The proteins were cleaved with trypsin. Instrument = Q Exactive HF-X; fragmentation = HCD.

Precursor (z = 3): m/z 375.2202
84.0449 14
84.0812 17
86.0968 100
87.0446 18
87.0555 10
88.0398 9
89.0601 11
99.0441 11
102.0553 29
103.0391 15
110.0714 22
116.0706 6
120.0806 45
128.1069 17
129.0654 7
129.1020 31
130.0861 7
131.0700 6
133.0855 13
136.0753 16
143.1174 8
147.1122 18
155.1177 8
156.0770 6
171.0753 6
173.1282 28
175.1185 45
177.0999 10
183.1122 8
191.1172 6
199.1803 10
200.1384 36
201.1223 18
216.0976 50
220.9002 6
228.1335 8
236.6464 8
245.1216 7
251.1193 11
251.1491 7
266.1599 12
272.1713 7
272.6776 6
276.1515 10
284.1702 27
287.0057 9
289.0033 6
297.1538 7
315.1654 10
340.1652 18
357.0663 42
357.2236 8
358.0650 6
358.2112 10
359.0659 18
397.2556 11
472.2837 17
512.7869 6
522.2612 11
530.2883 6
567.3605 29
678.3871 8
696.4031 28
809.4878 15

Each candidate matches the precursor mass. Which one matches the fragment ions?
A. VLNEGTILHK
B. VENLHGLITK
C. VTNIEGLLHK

C: VTNIEGLLHK.

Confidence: 99%
Explained peaks: imm(E-H2O) 84.0449, imm(K-NH3) 84.0812, imm(L/I) 86.0968, imm(N) 87.0555, imm(E) 102.0553, imm(H) 110.0714, y1-H2O 129.1020, y1-NH3 130.0861, y1 147.1122, a2 173.1282, b2-H2O 183.1122, b2 201.1223, y2-H2O 266.1599, y2 284.1702, b3-H2O 297.1538, b3 315.1654, y3 397.2556, y9(2+) 512.7869, y5 567.3605, y6-H2O 678.3871, y6 696.4031, y7 809.4878